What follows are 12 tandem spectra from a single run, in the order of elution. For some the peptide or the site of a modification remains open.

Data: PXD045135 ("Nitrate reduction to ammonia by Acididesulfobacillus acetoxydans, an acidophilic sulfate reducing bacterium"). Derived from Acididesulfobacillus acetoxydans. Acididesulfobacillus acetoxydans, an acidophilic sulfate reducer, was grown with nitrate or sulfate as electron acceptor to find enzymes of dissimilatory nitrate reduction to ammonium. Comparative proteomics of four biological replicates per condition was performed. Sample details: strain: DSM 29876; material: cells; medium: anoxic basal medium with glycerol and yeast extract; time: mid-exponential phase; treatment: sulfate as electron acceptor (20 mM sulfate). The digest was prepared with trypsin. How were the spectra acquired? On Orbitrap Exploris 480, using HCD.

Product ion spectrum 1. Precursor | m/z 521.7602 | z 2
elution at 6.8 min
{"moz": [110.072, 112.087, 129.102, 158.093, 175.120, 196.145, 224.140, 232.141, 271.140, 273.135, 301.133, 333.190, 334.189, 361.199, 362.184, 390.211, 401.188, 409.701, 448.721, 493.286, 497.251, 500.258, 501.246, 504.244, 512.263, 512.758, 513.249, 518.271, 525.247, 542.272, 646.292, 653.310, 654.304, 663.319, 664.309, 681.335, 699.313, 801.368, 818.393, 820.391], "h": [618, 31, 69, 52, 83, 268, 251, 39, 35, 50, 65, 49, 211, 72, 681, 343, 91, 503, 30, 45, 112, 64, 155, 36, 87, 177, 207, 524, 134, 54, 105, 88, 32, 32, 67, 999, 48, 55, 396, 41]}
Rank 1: NRDRDPGGR (prob. 35%); other (prob. 65%)
Identified fragments:
112.087  imm(R-NH3)
158.093  y(1)-NH3
175.120  y(1)
232.141  y(2)
501.246  y(5)
512.758  p-H2O++
513.249  p-NH3++
525.247  b(4)-NH3
542.272  b(4)

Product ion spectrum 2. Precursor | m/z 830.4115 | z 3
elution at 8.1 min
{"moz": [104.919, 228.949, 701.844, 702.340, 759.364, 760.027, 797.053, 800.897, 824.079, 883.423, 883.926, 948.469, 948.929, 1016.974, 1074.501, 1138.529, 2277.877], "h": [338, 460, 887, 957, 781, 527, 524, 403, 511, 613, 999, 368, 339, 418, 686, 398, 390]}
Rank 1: no peptide assigned

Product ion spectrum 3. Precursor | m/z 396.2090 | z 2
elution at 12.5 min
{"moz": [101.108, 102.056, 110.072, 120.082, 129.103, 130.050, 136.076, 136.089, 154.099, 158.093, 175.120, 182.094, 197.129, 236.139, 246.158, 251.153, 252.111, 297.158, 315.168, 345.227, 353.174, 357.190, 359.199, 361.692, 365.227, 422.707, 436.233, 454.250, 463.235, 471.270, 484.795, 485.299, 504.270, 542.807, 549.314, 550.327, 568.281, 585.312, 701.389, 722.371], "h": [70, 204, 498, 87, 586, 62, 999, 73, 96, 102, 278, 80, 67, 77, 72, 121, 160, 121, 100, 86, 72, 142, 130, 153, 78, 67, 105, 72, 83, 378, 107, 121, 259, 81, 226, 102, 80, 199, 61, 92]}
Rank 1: TALEMAR (prob. 30%); other (prob. 70%)
Identified fragments:
102.056  imm(E)
158.093  y(1)-NH3
175.120  y(1)
246.158  y(2)

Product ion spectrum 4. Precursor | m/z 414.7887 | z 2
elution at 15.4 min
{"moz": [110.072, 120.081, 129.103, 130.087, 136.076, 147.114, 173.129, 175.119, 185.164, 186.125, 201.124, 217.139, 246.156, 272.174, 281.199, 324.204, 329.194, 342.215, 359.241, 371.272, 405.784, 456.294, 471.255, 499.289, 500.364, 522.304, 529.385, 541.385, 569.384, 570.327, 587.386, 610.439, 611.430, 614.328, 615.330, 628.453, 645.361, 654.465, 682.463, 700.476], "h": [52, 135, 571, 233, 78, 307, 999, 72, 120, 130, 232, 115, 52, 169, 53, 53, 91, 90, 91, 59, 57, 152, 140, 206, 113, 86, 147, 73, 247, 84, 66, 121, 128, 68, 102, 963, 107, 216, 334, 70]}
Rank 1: SIVRLLK (prob. 95%)
Modified residues: none; From protein: 4Fe-4S ferredoxin-type, iron-sulphur binding domain protein (DEACI_0458, A0A8S0W6G6)
Identified fragments:
129.103  y(1)-H2O
130.087  y(1)-NH3
147.114  y(1)
173.129  a(2)
201.124  b(2)
371.272  y(6)++
405.784  p-H2O++
456.294  b(4)
529.385  y(4)
541.385  a(5)
569.384  b(5)
611.430  y(5)-NH3
628.453  y(5)
654.465  a(6)
682.463  b(6)

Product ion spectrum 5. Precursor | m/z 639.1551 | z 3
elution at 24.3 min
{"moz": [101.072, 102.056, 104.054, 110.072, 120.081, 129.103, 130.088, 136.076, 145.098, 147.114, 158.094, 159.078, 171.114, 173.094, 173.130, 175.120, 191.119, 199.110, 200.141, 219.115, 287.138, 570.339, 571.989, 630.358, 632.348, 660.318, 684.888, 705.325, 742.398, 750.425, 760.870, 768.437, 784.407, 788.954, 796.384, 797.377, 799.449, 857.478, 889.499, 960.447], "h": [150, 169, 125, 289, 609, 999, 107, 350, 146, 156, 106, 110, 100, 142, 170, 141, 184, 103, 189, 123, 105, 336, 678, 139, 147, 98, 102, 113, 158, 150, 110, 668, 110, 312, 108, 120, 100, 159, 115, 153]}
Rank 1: unidentified

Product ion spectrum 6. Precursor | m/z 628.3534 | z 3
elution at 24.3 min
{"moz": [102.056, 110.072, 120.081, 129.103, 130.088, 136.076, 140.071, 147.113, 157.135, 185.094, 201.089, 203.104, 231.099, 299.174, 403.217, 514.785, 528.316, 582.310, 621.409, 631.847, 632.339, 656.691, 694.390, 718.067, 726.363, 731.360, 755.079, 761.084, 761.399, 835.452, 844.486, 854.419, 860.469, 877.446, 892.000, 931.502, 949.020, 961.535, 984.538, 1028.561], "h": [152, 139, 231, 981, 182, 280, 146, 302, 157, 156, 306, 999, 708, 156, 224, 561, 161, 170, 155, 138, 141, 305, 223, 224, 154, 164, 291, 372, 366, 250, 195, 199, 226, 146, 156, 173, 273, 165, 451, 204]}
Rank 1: unknown

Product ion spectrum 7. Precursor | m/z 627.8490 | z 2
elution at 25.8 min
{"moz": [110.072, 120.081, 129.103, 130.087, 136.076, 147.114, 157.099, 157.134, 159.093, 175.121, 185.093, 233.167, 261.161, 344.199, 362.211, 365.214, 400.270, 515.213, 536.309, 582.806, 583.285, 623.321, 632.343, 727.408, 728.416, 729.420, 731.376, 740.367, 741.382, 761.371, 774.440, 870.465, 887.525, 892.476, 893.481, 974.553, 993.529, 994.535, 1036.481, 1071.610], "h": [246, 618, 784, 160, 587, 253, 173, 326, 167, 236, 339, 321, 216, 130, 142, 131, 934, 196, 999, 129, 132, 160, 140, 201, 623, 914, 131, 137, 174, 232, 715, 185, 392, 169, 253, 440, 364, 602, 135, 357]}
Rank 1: none found

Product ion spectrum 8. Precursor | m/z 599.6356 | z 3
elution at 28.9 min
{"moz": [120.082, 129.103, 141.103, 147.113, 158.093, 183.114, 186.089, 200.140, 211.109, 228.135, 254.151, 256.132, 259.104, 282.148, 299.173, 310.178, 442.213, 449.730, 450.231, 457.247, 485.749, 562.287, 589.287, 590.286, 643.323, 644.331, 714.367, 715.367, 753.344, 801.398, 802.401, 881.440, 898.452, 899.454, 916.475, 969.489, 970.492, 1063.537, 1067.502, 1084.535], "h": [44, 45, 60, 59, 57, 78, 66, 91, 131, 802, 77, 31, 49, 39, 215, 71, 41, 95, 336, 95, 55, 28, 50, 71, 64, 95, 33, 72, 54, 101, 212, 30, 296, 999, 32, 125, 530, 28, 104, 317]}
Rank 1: unidentified
A peptide near this m/z would explain some peaks: INAPSAWFYK (2+, m/z 598.81): y(1) 147.113, b(2) 228.135, b(3) 299.173, y(2) 310.178, y(3) 457.247, y(4) 643.323, y(6) 801.398, y(7) 898.452, y(8) 969.489

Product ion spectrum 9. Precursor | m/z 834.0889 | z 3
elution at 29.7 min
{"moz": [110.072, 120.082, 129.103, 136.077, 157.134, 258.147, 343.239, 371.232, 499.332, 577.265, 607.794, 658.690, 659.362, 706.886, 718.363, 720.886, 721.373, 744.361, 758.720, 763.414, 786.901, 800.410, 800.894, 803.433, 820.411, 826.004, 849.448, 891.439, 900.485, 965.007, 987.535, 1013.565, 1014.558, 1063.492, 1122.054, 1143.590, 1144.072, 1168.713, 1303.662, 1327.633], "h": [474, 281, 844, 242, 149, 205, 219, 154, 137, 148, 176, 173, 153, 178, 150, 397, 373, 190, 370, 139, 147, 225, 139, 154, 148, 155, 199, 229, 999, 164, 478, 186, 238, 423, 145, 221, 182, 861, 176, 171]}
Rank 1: not identified

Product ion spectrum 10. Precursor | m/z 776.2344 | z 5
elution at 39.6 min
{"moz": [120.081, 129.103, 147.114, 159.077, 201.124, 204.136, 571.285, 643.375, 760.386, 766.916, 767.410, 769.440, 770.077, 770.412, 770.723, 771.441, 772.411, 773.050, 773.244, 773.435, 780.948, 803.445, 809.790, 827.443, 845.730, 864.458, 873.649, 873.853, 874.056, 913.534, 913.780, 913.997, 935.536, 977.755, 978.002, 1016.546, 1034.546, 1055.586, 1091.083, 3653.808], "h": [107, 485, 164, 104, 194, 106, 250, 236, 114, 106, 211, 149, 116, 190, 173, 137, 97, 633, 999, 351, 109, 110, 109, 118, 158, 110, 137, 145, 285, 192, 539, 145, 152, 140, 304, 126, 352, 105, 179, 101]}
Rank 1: unknown

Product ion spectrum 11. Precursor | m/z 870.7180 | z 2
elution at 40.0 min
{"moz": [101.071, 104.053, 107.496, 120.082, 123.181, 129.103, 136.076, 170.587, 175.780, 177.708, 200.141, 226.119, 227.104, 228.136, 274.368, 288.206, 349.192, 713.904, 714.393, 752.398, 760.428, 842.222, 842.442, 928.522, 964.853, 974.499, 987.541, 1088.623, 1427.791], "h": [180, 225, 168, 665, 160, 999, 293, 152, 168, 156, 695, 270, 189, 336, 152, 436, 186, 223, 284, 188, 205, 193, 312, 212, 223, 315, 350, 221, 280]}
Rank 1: unknown

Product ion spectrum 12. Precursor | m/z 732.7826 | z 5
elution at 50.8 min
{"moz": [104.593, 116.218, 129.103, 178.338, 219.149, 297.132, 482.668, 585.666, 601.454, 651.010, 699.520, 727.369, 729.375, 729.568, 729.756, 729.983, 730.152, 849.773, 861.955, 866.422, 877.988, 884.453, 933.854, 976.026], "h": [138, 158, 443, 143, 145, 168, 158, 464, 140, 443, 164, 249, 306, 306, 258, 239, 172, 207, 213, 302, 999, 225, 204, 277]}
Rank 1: unknown